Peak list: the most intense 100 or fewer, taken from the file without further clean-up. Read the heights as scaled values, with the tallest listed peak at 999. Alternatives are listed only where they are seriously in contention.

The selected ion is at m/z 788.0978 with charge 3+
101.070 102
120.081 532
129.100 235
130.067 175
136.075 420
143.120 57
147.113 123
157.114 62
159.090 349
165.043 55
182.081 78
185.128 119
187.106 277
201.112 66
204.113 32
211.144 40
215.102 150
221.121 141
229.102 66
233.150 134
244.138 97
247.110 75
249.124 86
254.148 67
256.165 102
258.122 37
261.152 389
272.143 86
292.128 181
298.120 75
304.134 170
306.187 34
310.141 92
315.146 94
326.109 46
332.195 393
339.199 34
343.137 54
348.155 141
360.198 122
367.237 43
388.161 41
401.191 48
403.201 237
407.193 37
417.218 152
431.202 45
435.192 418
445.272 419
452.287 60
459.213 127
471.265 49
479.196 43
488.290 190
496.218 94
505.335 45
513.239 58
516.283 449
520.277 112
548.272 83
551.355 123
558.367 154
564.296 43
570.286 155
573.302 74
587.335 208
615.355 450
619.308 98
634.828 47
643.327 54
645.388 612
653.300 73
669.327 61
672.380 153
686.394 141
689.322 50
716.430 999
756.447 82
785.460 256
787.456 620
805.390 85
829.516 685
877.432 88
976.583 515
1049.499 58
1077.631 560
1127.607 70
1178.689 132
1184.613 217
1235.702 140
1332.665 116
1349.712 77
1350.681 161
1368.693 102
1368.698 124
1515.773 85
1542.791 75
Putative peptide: VGVM[Oxidation]LVGLGGNNGTTFLASILANK
Match probability: 99%
Other possibilities: none found
Modified residues: oxidation on M4 | Theoretical neutral mass: 2361.2726 Da | Matched intensity: 57% | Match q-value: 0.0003 | Precursor neutral mass: 2361.272 Da
Fragment assignments: Imm-F at 120.08 | a2 at 129.10 | y1 at 147.11 | internal-LA at 185.13 | internal-VM[Oxidation] at 247.11 | internal-TF at 249.12 | b3 at 256.17 | y2 at 261.15 | internal-GVM[Oxidation] at 304.13 | y3 at 332.20 | internal-GGNN at 343.14 | internal-VM[Oxidation]L at 360.20 | b4 at 403.20 | internal-GTTF at 407.19 | internal-GVM[Oxidation]L at 417.22 | y4 at 445.27 | b5-CH4SO at 452.29 | a5 at 488.29 | b5 at 516.28 | b6-CH4SO at 551.36 | y5 at 558.37 | b6 at 615.36 | y6 at 645.39 | b7 at 672.38 | y7 at 716.43 | b8 at 785.46 | y8 at 829.52 | y9 at 976.58 | y10 at 1077.63 | b12 at 1127.61 | y11 at 1178.69 | b13 at 1184.61 | y12 at 1235.70 | b15-H2O at 1368.69 | b16-H2O at 1515.77

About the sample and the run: For digestion, trypsin was used.